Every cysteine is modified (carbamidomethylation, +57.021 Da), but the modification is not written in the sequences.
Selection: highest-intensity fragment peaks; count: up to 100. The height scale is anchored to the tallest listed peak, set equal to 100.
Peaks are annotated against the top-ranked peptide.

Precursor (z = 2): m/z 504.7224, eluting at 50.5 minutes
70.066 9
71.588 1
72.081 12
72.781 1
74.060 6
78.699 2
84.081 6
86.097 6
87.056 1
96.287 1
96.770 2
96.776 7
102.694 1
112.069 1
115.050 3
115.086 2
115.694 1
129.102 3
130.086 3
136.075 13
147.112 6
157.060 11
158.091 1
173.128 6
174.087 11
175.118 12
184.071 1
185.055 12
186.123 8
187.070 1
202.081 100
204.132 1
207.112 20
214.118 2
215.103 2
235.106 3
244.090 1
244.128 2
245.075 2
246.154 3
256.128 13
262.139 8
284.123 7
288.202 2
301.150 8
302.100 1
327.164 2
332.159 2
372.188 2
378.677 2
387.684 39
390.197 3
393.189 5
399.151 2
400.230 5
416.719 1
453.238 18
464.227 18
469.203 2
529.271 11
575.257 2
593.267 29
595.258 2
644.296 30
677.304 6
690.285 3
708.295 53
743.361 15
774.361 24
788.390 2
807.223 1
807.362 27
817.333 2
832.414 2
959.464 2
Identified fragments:
mz,ion
175.118,y1 +R
246.154,y2 +A
393.189,y3 +M[Oxidation]
464.227,y4 +A
593.267,y5 +E
708.295,y6 +D
807.362,y7 +V
202.081,b2 +SN
301.150,b3 +V
158.091,y1-NH3
400.230,y4-CH4SO
529.271,y5-CH4SO
575.257,y5-H2O
644.296,y6-CH4SO
690.285,y6-H2O
743.361,y7-CH4SO
184.071,b2-H2O
185.055,b2-NH3
284.123,b3-NH3
399.151,b4-NH3
174.087,a2
186.123,internal NV-CO
214.118,internal NV
215.103,internal VD
245.075,internal DE
72.081,imm(V)
87.056,imm(N)
ID: SNVDEAM[Oxidation]AR
Assignment confidence: confident
Molecular formula: C38H65N13O17S
Theoretical neutral mass: 1007.4342 Da
Share of listed intensity explained: 60%
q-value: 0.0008

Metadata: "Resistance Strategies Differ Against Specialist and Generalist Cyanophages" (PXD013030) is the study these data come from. The sample: organism: Synechococcus; treatment: cyanophage infection. Peptides were generated by digestion with trypsin. Spectra from Q Exactive, fragmentation method HCD.